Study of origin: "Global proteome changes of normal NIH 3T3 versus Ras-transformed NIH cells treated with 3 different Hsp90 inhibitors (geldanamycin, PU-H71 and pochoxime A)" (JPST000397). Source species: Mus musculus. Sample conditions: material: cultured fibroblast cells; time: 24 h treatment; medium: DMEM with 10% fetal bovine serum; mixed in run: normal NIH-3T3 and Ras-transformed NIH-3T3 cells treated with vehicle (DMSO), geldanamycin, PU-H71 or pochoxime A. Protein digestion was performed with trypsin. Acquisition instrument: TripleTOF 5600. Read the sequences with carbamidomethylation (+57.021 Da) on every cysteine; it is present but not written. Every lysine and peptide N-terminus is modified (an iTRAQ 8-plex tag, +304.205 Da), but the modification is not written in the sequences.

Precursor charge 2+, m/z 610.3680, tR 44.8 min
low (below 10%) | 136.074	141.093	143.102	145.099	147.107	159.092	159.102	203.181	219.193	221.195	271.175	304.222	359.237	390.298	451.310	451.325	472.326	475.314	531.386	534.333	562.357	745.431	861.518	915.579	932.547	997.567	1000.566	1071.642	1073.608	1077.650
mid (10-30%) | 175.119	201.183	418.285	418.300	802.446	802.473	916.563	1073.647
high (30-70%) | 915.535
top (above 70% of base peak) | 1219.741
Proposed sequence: LGSWLAIR
Probability: 90%
Lower-ranked matches: n/a
Molecular formula: C50[13C]7H94N15[15N]O13
Calculated mass: 1218.7391 Da
Precursor mass error: -14.5 ppm
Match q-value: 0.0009
Organism: Mus musculus
Precursor neutral mass: 1218.721 Da
Residues the ladder does not order: none
Explained peaks: immonium W at 159.092 | y1 at 175.119 | y2-NH3 at 271.175 | y3 at 359.237 | a1 at 390.298 | b1 at 418.300 | y4 at 472.326 | b2 at 475.314 | b3 at 562.357 | y6 at 745.431 | y7 at 802.446 | b5 at 861.518 | b6 at 932.547 | precursor at 1219.741